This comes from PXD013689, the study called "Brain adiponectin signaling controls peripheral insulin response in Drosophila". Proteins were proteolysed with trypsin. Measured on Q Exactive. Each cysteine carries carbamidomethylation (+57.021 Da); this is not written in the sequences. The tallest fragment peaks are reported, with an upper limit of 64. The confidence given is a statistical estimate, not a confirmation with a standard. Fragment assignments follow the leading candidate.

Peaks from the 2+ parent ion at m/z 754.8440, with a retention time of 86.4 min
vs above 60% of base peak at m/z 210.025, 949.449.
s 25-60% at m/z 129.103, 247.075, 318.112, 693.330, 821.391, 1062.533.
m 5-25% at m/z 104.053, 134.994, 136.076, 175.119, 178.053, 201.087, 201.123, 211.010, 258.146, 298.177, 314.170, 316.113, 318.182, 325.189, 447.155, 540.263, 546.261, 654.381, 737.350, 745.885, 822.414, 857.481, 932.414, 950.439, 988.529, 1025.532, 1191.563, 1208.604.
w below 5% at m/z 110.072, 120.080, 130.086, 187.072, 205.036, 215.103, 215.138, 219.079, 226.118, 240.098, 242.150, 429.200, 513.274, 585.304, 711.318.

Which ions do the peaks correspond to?
175.119 y1 | 546.261 y4 | 693.330 y5 | 821.391 y6 | 949.449 y7 | 1062.533 y8 | 247.075 b2 | 318.112 b3 | 447.155 b4 | 932.414 y7-NH3 | 219.079 a2 | 187.072 int. DA | 201.087 int. AE | 242.150 int. LQ | 314.170 int. AEL | 316.113 int. DAE | 429.200 int. DAEL | 104.053 immonium M | 120.080 immonium F

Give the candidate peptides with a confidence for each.
MDAELQQFNQER
Certainty: near certain

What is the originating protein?
Serine/threonine-protein kinase Tao (Tao, Q0KHQ5), residues 960 to 971.

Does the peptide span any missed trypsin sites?
It has none.

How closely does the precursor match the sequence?
The calculated m/z comes out at 754.8435, for an error of +0.6 ppm.

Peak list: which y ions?
y1, y4, y5, y6, y7 and y8.